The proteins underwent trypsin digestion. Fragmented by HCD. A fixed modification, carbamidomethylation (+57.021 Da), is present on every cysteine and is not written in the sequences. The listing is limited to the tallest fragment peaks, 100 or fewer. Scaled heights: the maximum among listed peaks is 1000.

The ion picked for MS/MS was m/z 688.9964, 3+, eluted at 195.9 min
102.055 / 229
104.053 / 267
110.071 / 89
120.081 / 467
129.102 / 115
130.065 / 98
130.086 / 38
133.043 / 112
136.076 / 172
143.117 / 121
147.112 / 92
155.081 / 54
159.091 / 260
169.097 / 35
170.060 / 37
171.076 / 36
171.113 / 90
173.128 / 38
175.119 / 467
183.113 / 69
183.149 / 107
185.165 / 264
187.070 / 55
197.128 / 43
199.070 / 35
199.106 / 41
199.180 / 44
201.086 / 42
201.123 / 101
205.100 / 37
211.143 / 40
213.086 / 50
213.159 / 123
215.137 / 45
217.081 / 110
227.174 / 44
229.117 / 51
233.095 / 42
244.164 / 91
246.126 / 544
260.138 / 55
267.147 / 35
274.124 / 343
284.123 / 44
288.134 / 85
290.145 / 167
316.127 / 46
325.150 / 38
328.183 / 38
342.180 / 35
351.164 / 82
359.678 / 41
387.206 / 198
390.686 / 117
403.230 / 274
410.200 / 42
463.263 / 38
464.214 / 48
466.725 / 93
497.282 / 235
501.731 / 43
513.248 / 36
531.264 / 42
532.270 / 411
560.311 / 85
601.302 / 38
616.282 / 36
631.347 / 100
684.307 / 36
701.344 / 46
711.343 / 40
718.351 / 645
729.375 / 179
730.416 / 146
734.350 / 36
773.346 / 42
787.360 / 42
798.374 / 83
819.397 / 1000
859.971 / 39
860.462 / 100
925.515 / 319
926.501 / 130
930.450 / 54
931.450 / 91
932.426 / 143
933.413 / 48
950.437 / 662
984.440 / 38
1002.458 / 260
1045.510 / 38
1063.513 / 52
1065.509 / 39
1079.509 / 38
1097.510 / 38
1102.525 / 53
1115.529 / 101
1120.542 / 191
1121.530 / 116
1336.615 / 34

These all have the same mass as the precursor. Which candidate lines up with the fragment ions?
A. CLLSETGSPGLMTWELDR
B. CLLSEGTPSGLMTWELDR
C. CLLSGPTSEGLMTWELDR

Pick C, CLLSGPTSEGLMTWELDR. Count the b and y ions that match: 15 for A, 15 for B and 17 for C.

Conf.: 0.99
Labelled peaks: 102.055 (E immonium) | 104.053 (M immonium) | 133.043 (a1) | 143.117 (int(GL-CO)) | 155.081 (int(GP)) | 159.091 (W immonium) | 171.113 (int(GL)) | 173.128 (int(LS-CO)) | 175.119 (y1) | 183.113 (int(LS-H2O)) | 187.070 (int(EG)) | 199.070 (int(SE-H2O)) | 199.106 (int(PT)) | 199.180 (int(LL-CO)) | 201.123 (int(LS)) | 205.100 (int(MT-CO)) | 217.081 (int(SE)) | 227.174 (int(LL)) | 229.117 (int(LD)) | 233.095 (int(MT)) | 246.126 (a2) | 260.138 (int(TW-CO)) | 274.124 (b2) | 288.134 (int(TW)) | 290.145 (y2) | 316.127 (int(WE)) | 351.164 (y5-NH3(2+)) | 359.678 (y5(2+)) | 387.206 (b3) | 403.230 (y3) | 410.200 (y6(2+)) | 466.725 (y7-H2O(2+)) | 513.248 (b5-H2O) | 531.264 (b5) | 532.270 (y4) | 616.282 (y10-H2O(2+)) | 711.343 (b7-H2O) | 718.351 (y5) | 787.360 (y14-H2O(2+)) | 798.374 (b8-H2O) | 819.397 (y6) | 932.426 (y7-H2O) | 933.413 (y7-NH3) | 950.437 (y7) | 984.440 (b10-H2O) | 1002.458 (b10) | 1045.510 (y8-H2O) | 1063.513 (y8) | 1097.510 (b11-H2O) | 1102.525 (y9-H2O) | 1115.529 (b11) | 1120.542 (y9) | 1336.615 (y11)